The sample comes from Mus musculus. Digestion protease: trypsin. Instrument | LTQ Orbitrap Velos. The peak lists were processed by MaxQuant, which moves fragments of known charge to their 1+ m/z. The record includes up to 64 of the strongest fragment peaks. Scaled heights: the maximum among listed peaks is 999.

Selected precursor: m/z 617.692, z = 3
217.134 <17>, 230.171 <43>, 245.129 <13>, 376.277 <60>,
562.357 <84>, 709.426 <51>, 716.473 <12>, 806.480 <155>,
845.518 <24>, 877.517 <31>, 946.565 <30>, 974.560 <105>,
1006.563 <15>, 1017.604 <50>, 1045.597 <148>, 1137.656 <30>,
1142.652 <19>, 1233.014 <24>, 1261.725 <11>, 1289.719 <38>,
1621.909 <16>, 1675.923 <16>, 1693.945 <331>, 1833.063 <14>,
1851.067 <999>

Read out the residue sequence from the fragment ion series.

The precursor ion (m/z 617.692, charge 3+) has a neutral mass of 1850.054 Da.

The y series is read from the C-terminus and starts from water plus a proton (19.018):
y1 376.277: +357.259 = K(+229.16)
y2 562.357: +186.080 = W
y3 709.426: +147.069 = F
y4 806.480: +97.054 = P
y5 877.517: +71.037 = A
y6 1006.563: +129.046 = E
From: last y ion; to: whole peptide (MH+); difference: 844.50 = a stretch that the mass alone does not identify

b series from the N-terminal end, starting value H+ (1.007):
b2 716.473: +715.466 = a gap that fits E + K(+229.16), after taking off the terminal +229.16 (order open)
b3 845.518: +129.045 = E
b4 974.560: +129.042 = E
b5 1045.597: +71.037 = A
b6 1142.652: +97.055 = P
b7 1289.719: +147.067 = F
Interval from the last b ion to the full peptide (MH+ less H2O): 543.33 = a gap that fits K(+229.16) + W (order open)

That gives {715.466}EEAPFWK[TMT6plex]; these steps do not settle the rest.

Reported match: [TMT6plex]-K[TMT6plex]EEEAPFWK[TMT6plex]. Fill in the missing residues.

715.466: [TMT6plex]-K[TMT6plex]E, 715.463 by calculation
Calculated mass 1850.055 Da; observed 1850.054 Da.

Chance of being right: 99%
Fragment assignments:
m/z 1851.067: precursor
m/z 806.480: y4
m/z 1045.597: b5
m/z 974.560: b4
m/z 562.357: y2
m/z 376.277: y1
m/z 709.426: y3
m/z 1017.604: a5
m/z 230.171: cleaved tag
m/z 1289.719: b7
m/z 877.517: y5
m/z 946.565: a4
m/z 845.518: b3
m/z 1142.652: b6
m/z 1006.563: y6
m/z 716.473: b2
m/z 1261.725: a7